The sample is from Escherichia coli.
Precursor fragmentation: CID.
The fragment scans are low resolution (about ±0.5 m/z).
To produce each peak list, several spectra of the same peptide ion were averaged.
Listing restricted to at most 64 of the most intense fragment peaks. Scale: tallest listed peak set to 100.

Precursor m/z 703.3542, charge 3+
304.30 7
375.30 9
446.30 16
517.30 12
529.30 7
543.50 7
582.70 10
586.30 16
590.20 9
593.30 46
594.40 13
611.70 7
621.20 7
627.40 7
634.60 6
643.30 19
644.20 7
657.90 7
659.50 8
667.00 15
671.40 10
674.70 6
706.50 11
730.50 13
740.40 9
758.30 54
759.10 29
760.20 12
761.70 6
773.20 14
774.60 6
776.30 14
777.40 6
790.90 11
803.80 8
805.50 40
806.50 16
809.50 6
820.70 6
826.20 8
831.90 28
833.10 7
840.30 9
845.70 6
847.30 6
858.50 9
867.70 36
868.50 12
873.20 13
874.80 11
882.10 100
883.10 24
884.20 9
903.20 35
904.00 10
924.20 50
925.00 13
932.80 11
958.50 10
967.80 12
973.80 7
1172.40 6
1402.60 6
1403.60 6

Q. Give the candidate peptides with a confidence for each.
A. Q(-17.03)YAPM(+15.99)SVAQQSLVLFAAER (99%)

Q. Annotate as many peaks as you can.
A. y2 = 304.30; y3 = 375.30; y4 = 446.30; b10-H2O++ = 543.50; b5 = 590.20; y5 = 593.30; y5 13C = 594.40; b12-H2O++ = 643.30; y12-H2O++ = 657.90; y12++ = 667.00; y6 = 706.50; b14++ or b7-H2O = 758.30; b7 = 776.30; b7 13C = 777.40; y7 = 805.50; y7 13C = 806.50; b15++ = 831.90; b8 = 847.30; b16-H2O++ = 858.50; b16++ = 867.70; y16-H2O++ = 873.20; y16++ = 882.10; b17++ = 903.20; b18-H2O++ or b9-NH3 = 958.50; b18++ = 967.80; b13 = 1402.60; b13 13C = 1403.60

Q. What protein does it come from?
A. ATP synthase subunit alpha (atpA, P0ABB0), residues 435 to 453.

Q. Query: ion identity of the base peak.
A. What appears at m/z 882.10 is y16++, namely the last 16 residues (PMSVAQQSLVLFAAER), charge 2+.

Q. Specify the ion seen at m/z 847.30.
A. That's b8 at m/z 847.30, in other words the first 8 residues (QYAPMSVA), charge 1+.

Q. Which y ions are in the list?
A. y2, y3, y4, y5, y6, y7, y12 and y16.